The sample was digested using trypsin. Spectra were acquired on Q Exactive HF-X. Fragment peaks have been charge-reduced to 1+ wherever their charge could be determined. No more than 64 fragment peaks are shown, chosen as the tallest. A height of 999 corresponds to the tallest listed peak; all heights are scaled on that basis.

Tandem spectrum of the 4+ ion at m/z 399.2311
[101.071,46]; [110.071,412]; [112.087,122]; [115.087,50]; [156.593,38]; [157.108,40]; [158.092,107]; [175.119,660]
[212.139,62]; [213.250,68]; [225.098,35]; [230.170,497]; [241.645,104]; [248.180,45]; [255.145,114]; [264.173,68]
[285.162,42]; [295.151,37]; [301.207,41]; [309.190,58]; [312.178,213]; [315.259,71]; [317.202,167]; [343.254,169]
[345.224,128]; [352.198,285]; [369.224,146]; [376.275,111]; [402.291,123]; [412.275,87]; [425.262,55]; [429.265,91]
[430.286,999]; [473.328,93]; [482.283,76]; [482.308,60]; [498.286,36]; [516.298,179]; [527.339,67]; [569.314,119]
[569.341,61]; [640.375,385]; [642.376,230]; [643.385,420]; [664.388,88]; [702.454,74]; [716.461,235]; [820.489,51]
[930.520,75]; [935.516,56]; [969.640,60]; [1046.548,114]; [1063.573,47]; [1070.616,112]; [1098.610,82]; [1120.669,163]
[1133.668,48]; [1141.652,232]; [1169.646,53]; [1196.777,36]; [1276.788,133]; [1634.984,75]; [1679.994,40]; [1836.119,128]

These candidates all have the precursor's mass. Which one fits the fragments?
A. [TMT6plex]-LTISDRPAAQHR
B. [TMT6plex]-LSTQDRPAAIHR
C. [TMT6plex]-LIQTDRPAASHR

B; [TMT6plex]-LSTQDRPAAIHR.

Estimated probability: 0.99
Explained peaks: 101.071: immonium Q | 110.071: immonium H | 112.087: immonium R-NH3 | 156.593: y2 2+ | 157.108: y1-H2O | 158.092: y1-NH3 | 175.119: y1 | 230.170: cleaved tag | 295.151: y2-NH3 | 312.178: y2 | 315.259: a1 | 343.254: b1 | 402.291: a2 | 412.275: b2-H2O | 425.262: y3 | 430.286: b2 | 664.388: y6 | 820.489: y7 | 930.520: b6 | 935.516: y8 | 1046.548: y9-NH3 | 1063.573: y9 | 1070.616: a8 | 1098.610: b8 | 1141.652: a9 | 1169.646: b9